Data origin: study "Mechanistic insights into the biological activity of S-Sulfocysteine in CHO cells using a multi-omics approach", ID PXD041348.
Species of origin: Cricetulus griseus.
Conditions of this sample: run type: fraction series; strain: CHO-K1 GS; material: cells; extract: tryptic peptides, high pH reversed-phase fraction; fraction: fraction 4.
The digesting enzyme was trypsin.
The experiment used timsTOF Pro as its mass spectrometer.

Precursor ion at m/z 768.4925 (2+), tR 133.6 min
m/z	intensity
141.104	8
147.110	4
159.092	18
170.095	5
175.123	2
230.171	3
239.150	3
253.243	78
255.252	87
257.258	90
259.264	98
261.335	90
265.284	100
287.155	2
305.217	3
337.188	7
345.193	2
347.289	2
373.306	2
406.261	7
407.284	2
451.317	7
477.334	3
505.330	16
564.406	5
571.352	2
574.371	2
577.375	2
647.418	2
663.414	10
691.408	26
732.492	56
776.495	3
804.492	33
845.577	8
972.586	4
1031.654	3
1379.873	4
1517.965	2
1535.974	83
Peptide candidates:
1. (tmtpro)-TVWLPAIK(tmtpro) - secure
Modified residues: a TMTpro tag on the N-terminus and a TMTpro tag on K8
Elemental formula: C62[13C]14H124N12[15N]4O16
Mass error: -1.8 ppm
Bonds covered: 6 of 7
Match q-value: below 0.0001
Peak labels: 159.092 imm(W), 406.261 b1, 451.317 y1, 477.334 a2, 505.330 b2, 564.406 y2, 663.414 a3, 691.408 b3, 732.492 y4, 776.495 a4, 804.492 b4, 845.577 y5, 972.586 b6, 1031.654 y6, 1535.974 prec